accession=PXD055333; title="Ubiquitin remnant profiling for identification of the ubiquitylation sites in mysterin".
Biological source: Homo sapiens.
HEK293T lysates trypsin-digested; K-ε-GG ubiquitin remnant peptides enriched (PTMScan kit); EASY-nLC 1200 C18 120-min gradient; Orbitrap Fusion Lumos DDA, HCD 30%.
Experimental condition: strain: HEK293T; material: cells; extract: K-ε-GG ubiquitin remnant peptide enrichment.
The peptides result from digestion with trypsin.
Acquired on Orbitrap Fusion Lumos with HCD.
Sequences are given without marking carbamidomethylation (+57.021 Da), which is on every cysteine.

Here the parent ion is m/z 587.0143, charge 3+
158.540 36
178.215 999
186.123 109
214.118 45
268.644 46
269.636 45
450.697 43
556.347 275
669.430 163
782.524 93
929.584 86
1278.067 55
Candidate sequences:
  NVNIFK[GG]FIIPNVVK, 90%
Calculated monoisotopic mass: 1758.0192 Da | Precursor mass error: +1.0 ppm | Bond coverage: 5 of 13 | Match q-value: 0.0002 | Species: Homo sapiens | Order not fixed by the main ion series: N1-V2, N3-K6, P10-K14
Identified fragments: y5 556.347, y6 669.430, y7 782.524, y8 929.584, b2 214.118, a2 186.123